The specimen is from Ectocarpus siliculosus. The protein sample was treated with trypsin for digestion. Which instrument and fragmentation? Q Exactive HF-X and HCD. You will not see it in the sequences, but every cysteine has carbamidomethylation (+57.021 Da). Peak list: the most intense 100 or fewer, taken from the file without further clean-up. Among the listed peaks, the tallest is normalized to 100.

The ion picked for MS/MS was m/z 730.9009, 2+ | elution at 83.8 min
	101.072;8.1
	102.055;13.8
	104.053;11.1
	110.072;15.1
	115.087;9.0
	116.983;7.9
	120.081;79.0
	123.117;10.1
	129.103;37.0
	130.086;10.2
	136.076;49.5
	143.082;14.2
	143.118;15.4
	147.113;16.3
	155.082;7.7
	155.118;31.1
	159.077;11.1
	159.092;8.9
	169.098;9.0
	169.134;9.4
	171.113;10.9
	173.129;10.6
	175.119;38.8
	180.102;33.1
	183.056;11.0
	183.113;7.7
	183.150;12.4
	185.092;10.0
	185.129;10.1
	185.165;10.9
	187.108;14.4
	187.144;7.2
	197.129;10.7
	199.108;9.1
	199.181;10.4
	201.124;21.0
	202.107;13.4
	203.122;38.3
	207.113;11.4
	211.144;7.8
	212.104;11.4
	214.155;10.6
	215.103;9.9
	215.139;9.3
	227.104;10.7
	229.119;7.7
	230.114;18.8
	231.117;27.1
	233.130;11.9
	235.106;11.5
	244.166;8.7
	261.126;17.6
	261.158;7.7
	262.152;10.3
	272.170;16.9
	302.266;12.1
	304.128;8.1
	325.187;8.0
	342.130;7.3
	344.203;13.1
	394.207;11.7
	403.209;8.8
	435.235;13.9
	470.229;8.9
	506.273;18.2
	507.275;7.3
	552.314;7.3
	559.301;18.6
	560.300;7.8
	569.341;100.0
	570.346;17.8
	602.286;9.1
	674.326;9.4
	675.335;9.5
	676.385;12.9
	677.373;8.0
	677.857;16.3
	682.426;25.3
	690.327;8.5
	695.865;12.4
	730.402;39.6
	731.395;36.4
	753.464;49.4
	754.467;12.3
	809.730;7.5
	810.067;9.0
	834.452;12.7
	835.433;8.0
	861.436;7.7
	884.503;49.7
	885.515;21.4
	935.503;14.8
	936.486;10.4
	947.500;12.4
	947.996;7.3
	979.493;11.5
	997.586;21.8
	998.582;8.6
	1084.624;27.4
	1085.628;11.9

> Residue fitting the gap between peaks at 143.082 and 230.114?
Observed 87.032, residue mass 87.032, matched to serine (S).

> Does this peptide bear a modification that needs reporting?
Negative.

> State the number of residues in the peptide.
Peptide length = 14 residues.

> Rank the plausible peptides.
AASFSLMAIPLSPR
Confidence: confident

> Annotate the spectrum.
104.053 Imm-M, 115.087 a2, 120.081 Imm-F, 143.082 b2, 175.119 y1, 212.104 b3-H2O, 230.114 b3, 272.170 y2, 552.314 y5-NH3, 569.341 y5, 570.346 y5 isotope, 682.426 y6, 690.327 b7-H2O, 753.464 y7, 754.467 y7 isotope, 884.503 y8, 997.586 y9, 998.582 y9 isotope, 1084.624 y10, 1085.628 y10 isotope

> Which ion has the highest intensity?
That's y5 at m/z 569.341, in other words the last 5 residues (PLSPR), charge 1+.

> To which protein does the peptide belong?
Heat shock protein 40 like protein/ DnaJ domain containing protein (Esi_0036_0152, D8LLG4), residues 279 to 292.

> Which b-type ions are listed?
b2 and b3.